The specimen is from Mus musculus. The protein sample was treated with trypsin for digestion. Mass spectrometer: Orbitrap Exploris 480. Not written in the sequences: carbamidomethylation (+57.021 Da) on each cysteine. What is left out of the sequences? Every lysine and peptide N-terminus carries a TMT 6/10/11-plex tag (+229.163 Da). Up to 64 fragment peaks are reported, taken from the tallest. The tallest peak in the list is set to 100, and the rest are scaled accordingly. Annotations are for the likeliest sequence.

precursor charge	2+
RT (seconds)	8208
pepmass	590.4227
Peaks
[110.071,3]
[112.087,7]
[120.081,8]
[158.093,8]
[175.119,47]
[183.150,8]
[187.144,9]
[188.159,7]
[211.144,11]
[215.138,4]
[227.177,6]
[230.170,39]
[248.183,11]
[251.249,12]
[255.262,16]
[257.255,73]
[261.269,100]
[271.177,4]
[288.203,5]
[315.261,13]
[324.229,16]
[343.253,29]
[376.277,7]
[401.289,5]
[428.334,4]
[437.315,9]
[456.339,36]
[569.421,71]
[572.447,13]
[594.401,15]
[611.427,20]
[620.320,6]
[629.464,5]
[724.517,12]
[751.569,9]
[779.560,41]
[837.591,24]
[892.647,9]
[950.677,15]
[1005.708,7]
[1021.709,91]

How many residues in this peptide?
Number of residues: 8.

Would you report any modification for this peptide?
Modifications to report: none.

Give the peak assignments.
175.119 [y1 +R] | 288.203 [y2 +L] | 401.289 [y3 +L] | 611.427 [y5 +PL] | 724.517 [y6 +L] | 837.591 [y7 +L] | 343.253 [b1 +L] | 456.339 [b2 +L] | 569.421 [b3 +L] | 779.560 [b5 +PL] | 892.647 [b6 +L] | 1005.708 [b7 +L] | 158.093 [y1-NH3] | 271.177 [y2-NH3] | 594.401 [y5-NH3] | 315.261 [a1] | 751.569 [a5] | 183.150 [int LP-CO] | 211.144 [int LP] | 227.177 [int LL] | 324.229 [int LLP] | 437.315 [int LLPL] | 112.087 [immonium R-NH3] | 230.170 [whole tag]

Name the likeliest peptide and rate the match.
LLLPLLLR, 0.99

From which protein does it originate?
Mediator of RNA polymerase II transcription subunit 12 (Med12, A2AGH6), residues 276 to 283; it is shared, with other genes numbering 1.

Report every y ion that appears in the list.
y1, y2, y3, y5, y6 and y7.